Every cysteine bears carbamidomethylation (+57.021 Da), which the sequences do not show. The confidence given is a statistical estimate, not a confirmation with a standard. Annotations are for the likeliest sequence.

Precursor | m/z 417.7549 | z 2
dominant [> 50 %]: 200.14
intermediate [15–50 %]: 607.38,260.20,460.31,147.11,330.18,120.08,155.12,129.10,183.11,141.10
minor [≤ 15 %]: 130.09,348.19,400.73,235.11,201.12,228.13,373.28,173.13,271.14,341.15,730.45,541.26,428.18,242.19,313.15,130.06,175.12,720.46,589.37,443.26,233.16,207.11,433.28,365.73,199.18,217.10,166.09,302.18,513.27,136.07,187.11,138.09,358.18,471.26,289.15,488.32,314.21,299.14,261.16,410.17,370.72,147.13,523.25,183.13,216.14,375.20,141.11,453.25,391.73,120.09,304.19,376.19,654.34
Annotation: 147.11 y(1) +K | 260.20 y(2) +L | 373.28 y(3) +I | 460.31 y(4) +S | 607.38 y(5) +F | 304.19 y(5)++ | 720.46 y(6) +I | 228.13 b(2) +NI | 375.20 b(3) +F | 129.10 y(1)-H2O | 130.09 y(1)-NH3 | 242.19 y(2)-H2O | 589.37 y(5)-H2O | 358.18 b(3)-NH3 | 200.14 a(2) | 173.13 internal SI-CO | 183.11 internal SI-H2O | 201.12 internal SI | 207.11 internal FS-CO | 217.10 internal FS-H2O | 235.11 internal FS | 314.21 internal SIL | 330.18 internal IFS-H2O | 348.19 internal IFS | 120.08 imm(F)
Call: NIFSILK
How sure: firm, 98%
Modifications: none; Mass error: -7.0 ppm; Share of listed intensity explained: 75%; Backbone bonds with an ion: 6 of 6; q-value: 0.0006

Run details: The sample was digested using trypsin. Acquisition details: instrument Orbitrap Exploris 480, fragmentation HCD.